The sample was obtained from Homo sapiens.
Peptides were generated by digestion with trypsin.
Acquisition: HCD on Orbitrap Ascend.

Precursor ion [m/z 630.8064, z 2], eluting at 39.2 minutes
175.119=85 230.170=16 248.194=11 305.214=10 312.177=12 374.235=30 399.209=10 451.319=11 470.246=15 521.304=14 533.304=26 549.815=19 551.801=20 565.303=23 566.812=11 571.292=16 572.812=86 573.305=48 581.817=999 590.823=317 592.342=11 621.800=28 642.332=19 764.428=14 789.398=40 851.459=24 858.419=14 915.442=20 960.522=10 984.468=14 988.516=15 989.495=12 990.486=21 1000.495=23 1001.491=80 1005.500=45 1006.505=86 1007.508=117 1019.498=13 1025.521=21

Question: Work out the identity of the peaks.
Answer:
y1 +R 175.119
y2 +H 312.177
y3 +S 399.209
y4 +A 470.246
y5 +T 571.292
y6 +A 642.332
y7 +F 789.398
b2-H3PO4 521.304
b3-H3PO4 592.342
b5-H3PO4 764.428
b6-H3PO4 851.459
b7-H3PO4 988.516
precursor-H3PO4 2+ 581.817
precursor-H2O 2+ 621.800
intact tag 305.214

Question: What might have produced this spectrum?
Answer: (+304.21)-S(+79.97)FATASHR (99%)